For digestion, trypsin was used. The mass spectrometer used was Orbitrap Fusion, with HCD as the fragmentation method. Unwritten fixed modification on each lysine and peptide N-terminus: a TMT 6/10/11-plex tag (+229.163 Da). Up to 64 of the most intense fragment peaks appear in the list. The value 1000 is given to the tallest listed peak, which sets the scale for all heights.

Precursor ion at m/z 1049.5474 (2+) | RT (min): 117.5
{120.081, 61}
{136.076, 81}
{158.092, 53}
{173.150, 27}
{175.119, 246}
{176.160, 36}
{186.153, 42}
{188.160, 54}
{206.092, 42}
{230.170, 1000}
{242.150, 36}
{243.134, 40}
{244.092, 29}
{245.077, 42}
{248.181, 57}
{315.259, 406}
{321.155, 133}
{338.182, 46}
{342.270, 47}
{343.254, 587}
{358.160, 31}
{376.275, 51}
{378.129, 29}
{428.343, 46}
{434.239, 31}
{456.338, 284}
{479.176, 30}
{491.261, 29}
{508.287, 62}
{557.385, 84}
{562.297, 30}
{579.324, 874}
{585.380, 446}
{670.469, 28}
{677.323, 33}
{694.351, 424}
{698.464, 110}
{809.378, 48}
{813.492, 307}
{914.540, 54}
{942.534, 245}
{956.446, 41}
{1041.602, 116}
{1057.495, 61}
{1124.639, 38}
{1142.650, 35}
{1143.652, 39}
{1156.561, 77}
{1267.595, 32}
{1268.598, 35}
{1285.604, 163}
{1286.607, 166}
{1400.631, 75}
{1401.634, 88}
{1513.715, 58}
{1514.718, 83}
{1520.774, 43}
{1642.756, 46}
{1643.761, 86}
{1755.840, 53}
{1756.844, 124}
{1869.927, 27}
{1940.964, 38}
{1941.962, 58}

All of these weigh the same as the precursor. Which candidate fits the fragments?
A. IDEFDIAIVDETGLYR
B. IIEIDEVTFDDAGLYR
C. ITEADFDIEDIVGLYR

Candidate B, IIEIDEVTFDDAGLYR. b and y ions matched: 5 for A, 22 for B and 5 for C.

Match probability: 0.99
Explained peaks: F immonium 120.08; Y immonium 136.08; y1-NH3 158.09; y1 175.12; tag ion 230.17; internal AGL 242.15; internal IE 243.13; internal DAG 244.09; internal DE 245.08; a1 315.26; y2-NH3 321.16; y2 338.18; b1 343.25; internal EID 358.16; internal FDD 378.13; a2 428.34; y3-NH3 434.24; b2 456.34; internal TFDD 479.18; y4-NH3 491.26; y4 508.29; a3 557.39; y5-NH3 562.30; y5 579.32; b3 585.38; a4 670.47; y6-NH3 677.32; y6 694.35; b4 698.46; y7 809.38; b5 813.49; a6 914.54; b6 942.53; y8 956.45; b7 1041.60; y9 1057.50; b8-H2O 1124.64; b8 1142.65; b8 iso1 1143.65; y10 1156.56; y11-H2O 1267.60; y11-H2O iso1 1268.60; y11 1285.60; y11 iso1 1286.61; y12 1400.63; y12 iso1 1401.63; y13 1513.72; y13 iso1 1514.72; y14 1642.76; y14 iso1 1643.76; y15 1755.84